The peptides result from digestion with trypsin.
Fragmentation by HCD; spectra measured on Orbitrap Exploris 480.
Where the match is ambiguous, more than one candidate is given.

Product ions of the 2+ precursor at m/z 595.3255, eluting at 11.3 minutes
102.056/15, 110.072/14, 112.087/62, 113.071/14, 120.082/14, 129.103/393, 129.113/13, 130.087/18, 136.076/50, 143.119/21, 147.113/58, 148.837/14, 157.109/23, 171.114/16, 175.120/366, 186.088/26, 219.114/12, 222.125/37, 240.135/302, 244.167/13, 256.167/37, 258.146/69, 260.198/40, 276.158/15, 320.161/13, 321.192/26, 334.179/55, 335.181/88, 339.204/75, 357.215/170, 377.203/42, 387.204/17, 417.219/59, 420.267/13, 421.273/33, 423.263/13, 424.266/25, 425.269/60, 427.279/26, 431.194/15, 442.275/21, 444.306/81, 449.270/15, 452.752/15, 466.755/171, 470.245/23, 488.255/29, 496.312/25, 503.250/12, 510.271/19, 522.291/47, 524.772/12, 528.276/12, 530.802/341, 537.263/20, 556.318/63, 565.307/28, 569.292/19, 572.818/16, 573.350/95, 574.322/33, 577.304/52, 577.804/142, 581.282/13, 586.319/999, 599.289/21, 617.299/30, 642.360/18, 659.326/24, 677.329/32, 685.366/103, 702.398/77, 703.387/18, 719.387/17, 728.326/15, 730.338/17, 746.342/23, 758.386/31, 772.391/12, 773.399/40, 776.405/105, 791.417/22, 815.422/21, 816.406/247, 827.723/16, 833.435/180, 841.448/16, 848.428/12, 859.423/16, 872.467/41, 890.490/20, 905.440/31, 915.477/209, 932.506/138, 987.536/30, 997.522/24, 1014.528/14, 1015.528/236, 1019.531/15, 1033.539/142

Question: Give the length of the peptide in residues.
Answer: Peptide length = 9 residues.

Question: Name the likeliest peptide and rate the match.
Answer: EKVMEELRR 0.99

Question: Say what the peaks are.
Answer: a_1 at 102.056; imm(R-17) at 112.087; imm(R) at 129.113; y_1-18 at 157.109; y_1 at 175.120; b_2-18 at 240.135; b_2 at 258.146; b_3-18 at 339.204; b_3 at 357.215; y_6^2 at 417.219; y_3-17 at 427.279; y_3 at 444.306; y_7^2 at 466.755; b_4-18 at 470.245; b_4 at 488.255; y_8-17^2 at 522.291; internal EELR at 528.276; y_8^2 at 530.802; y_4-17 at 556.318; y_4 at 573.350; precursor-18^2 at 586.319; b_5-18 at 599.289; b_5 at 617.299; y_5-17 at 685.366; y_5 at 702.398; b_6-18 at 728.326; b_6 at 746.342; y_6-18 at 815.422; y_6-17 at 816.406; y_6 at 833.435; b_7 at 859.423; y_7-17 at 915.477; y_7 at 932.506; a_8 at 987.536; b_8-18 at 997.522; b_8 at 1015.528

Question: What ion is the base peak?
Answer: The peak at m/z 586.319 is the ion precursor-18^2, which here means the whole peptide after loss of water.

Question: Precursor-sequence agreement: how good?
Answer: Calc. m/z 595.3215, error +6.7 ppm.